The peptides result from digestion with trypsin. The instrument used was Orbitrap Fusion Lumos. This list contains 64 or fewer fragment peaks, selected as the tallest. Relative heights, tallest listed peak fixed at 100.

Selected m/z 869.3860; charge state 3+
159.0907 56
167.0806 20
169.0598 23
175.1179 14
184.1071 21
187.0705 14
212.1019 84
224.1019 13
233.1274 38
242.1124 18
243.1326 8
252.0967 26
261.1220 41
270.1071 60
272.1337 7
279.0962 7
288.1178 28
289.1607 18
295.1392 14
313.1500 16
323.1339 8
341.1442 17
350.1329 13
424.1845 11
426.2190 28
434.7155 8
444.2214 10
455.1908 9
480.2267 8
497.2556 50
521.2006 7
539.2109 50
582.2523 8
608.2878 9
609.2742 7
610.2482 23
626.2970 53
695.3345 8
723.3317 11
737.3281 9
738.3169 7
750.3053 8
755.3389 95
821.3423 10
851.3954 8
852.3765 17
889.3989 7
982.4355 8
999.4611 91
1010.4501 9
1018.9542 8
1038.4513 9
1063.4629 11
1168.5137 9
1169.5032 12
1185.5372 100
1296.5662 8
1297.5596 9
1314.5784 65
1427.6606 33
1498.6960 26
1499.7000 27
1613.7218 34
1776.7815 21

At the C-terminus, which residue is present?
R, that is, arginine.

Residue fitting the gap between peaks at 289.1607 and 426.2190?
gap=137.0583; residue=histidine (H); residue mass=137.0589

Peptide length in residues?
It contains 22 residues.

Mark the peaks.
159.0907 imm(W), 169.0598 b2-H2O, 175.1179 y1, 184.1071 internal-PN-CO, 187.0705 b2, 212.1019 internal-PN, 233.1274 internal-PY-CO, 243.1326 internal-LE, 261.1220 internal-PY, 270.1071 b3-H2O, 272.1337 y2-NH3, 279.0962 internal-YD, 288.1178 b3, 289.1607 y2, 341.1442 b4-H2O, 350.1329 internal-YDA, 424.1845 internal-PYY, 426.2190 y3, 434.7155 y7^2, 480.2267 y4-NH3, 497.2556 y4, 539.2109 internal-PYYD, 608.2878 y5-H2O, 609.2742 y5-NH3, 610.2482 internal-PYYDA, 626.2970 y5, 723.3317 internal-PYYDAL, 737.3281 y6-H2O, 738.3169 y6-NH3, 750.3053 internal-PNPYYD, 755.3389 y6, 851.3954 y7-NH3, 982.4355 y8-NH3, 999.4611 y8, 1010.4501 y16-NH3^2, 1018.9542 y16^2, 1168.5137 y9-NH3, 1185.5372 y9, 1296.5662 y10-H2O, 1297.5596 y10-NH3, 1314.5784 y10, 1427.6606 y11, 1498.6960 y12, 1499.7000 y12 iso1, 1613.7218 y13, 1776.7815 y14

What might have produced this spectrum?
EGTAPNPYYDALEWMIEEAHNR, probability 99%

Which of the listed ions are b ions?
b2 and b3.